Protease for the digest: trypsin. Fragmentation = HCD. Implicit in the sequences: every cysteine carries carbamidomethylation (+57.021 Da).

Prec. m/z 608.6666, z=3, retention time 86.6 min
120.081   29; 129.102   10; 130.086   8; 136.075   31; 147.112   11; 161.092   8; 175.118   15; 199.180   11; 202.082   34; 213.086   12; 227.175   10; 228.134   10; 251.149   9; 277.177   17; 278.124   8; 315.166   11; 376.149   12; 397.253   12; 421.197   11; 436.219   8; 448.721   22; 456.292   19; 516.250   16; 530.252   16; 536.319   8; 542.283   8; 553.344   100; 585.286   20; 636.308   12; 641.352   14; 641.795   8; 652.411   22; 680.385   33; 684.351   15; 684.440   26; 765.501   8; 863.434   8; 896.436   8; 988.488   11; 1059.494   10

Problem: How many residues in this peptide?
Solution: The peptide is 16 residues long.

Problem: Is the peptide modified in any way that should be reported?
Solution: Yes, the peptide is modified: carbamylation on the N-terminus.

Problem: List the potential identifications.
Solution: (+43.01)-PHLGHVPDYLVPPALR, probability 99%

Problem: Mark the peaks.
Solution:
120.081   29 ?; 129.102   10 ?; 130.086   8 ?; 136.075   31 Y immonium; 147.112   11 ?; 161.092   8 ?; 175.118   15 y1; 199.180   11 ?; 202.082   34 ?; 213.086   12 PD internal; 227.175   10 ?; 228.134   10 ?; 251.149   9 HL internal; 277.177   17 y5²⁺; 278.124   8 b2; 315.166   11 ?; 376.149   12 PDY internal; 397.253   12 ?; 421.197   11 ?; 436.219   8 ?; 448.721   22 b8²⁺; 456.292   19 y4; 516.250   16 ?; 530.252   16 b9²⁺; 536.319   8 y5-NH3; 542.283   8 ?; 553.344   100 y5; 585.286   20 b5; 636.308   12 ?; 641.352   14 ?; 641.795   8 ?; 652.411   22 y6; 680.385   33 ?; 684.351   15 b6; 684.440   26 ?; 765.501   8 y7; 863.434   8 ?; 896.436   8 b8; 988.488   11 ?; 1059.494   10 b9

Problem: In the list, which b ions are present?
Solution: b2, b5, b6, b8 and b9.

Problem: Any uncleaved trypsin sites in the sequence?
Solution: The peptide contains none.

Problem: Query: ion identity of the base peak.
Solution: The identity of the m/z 553.344 peak is y5: the last 5 residues (PPALR), charge 1+.

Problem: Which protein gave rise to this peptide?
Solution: Probable ATP-dependent RNA helicase DDX56 (DDX56, Q9NY93), residues 487 to 502.